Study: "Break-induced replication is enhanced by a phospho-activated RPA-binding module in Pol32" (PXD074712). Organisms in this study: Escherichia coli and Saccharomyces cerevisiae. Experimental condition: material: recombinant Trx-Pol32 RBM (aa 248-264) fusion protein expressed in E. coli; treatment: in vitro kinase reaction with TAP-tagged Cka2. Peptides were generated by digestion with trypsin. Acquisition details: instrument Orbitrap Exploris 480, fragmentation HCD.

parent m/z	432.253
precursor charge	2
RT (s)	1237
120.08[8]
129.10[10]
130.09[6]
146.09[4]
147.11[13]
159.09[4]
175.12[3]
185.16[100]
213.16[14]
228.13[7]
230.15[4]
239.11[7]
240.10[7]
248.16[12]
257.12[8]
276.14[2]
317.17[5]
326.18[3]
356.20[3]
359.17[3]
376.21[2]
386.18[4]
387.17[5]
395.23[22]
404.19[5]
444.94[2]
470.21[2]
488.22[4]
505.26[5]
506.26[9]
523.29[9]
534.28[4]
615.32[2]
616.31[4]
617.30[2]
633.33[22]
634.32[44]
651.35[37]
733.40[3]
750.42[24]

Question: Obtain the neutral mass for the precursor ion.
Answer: Computed: 862.491 Da. Method: (m/z − 1.00728) × 2.

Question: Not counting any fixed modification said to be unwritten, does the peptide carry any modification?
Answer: No, none to report.

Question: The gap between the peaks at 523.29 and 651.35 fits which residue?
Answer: Observed difference: 128.06. Matching residue: glutamine (Q). Residue mass: 128.06.

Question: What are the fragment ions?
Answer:
  120.08 F immonium
  129.10 y1-H2O
  130.09 y1-NH3
  147.11 y1
  185.16 a2
  213.16 b2
  228.13 int VQ
  230.15 y2-H2O
  248.16 y2
  257.12 int QQ
  317.17 y5-H2O++
  326.18 y5++
  356.20 int VQQ
  395.23 y3
  404.19 int QQF
  506.26 y4-NH3
  523.29 y4
  633.33 y5-H2O
  634.32 y5-NH3
  651.35 y5
  750.42 y6

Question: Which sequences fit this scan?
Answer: LVQQFTK - near certain, 99%

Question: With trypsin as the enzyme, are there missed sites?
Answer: No missed cleavages.

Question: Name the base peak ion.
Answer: m/z 185.16 corresponds to a2, i.e. the first 2 residues (LV), charge 1+, minus CO.